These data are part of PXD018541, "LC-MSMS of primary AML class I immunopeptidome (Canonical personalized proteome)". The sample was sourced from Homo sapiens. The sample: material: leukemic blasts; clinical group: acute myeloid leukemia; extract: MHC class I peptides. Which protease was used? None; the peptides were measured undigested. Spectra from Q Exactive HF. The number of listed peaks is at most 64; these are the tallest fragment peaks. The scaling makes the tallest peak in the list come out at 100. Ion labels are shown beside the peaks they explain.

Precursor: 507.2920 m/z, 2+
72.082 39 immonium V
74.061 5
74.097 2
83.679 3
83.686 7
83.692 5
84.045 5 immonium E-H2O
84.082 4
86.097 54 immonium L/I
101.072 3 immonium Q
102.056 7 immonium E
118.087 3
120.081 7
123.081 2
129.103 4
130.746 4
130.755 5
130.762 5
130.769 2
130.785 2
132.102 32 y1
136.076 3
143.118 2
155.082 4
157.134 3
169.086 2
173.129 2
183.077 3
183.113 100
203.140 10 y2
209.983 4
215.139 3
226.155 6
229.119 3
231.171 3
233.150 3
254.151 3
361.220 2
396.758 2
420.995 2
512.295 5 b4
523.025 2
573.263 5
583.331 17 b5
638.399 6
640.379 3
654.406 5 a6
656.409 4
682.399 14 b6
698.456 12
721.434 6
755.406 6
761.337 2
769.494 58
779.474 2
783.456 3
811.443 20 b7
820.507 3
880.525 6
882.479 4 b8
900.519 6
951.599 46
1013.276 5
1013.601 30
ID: NRLQAVEAL (98%)
Modifications: none; Chemical formula: C43H76N14O14; Monoisotopic mass: 1012.5665 Da; Precursor error: +2.9 ppm; Protein match: CAP-Gly domain-containing linker protein 2 (CLIP2, Q9UDT6); Stretches of unproven order: N1-Q4